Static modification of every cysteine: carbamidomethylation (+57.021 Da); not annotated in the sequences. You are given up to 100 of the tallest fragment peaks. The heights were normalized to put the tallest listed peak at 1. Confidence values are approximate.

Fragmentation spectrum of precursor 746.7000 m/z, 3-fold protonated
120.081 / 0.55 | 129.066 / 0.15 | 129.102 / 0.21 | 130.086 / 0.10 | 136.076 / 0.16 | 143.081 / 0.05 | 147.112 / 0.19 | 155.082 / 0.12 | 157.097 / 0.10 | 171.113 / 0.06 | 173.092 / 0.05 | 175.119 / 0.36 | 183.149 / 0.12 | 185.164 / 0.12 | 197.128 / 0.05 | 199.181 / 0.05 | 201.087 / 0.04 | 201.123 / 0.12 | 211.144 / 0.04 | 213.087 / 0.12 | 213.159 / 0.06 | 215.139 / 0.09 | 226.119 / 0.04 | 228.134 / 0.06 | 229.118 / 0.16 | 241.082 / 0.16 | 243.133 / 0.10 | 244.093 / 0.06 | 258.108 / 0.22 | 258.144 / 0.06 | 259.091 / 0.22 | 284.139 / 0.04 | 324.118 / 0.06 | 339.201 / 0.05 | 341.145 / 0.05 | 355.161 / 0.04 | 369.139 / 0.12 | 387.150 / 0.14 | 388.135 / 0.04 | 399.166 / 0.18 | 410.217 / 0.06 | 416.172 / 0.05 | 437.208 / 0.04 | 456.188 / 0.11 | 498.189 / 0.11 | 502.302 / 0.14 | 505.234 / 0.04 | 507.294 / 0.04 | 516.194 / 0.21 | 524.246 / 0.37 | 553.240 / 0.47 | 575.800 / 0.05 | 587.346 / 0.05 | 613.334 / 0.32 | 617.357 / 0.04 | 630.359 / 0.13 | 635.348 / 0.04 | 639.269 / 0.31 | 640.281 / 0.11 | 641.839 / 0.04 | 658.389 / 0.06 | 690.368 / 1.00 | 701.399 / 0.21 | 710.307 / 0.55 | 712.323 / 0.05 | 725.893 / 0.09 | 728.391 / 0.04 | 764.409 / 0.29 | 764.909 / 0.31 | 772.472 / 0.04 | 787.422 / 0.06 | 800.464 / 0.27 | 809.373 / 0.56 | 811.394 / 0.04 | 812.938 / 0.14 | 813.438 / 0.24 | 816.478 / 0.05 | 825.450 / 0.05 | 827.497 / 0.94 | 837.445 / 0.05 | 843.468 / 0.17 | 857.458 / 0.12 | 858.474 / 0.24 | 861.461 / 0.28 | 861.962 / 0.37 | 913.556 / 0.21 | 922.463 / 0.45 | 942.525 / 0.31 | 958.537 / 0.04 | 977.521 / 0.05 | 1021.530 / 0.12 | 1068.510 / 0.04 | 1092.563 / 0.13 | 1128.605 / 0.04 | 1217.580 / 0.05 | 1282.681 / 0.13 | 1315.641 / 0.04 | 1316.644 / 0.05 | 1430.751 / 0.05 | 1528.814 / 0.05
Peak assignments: 120.081 = imm. F, 129.066 = b2, 175.119 = y1, 258.108 = b3, 369.139 = b4-H2O, 387.150 = b4, 388.135 = internal EEE, 437.208 = y3, 498.189 = b5-H2O, 502.302 = internal PPPPL, 516.194 = b5, 524.246 = y4, 639.269 = y5, 710.307 = b7, 764.909 = y14^2, 809.373 = y7, 813.438 = y15^2, 861.962 = y16^2, 922.463 = y8, 1021.530 = y9, 1092.563 = y10, 1217.580 = b12, 1316.644 = b13, 1528.814 = b15
Possible identities:
#1 GAEEEPPPPLQ(+0.98)AVLVADSFDR (fair)
#2 GAEEEPPPPLQAVLVADSFDR picked at isotope +1 (speculative)
Protein match: Translation initiation factor eIF2B subunit epsilon (EIF2B5, Q13144)
Residues: 34-54
Observed mass: 2237.078 Da

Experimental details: Sample species: Homo sapiens. The sample: run type: fraction series; strain: HEK293; material: cells; dose: 250 µg peptide; fraction: 01. Proteolytic enzyme: trypsin. Ion dissociation was performed by HCD.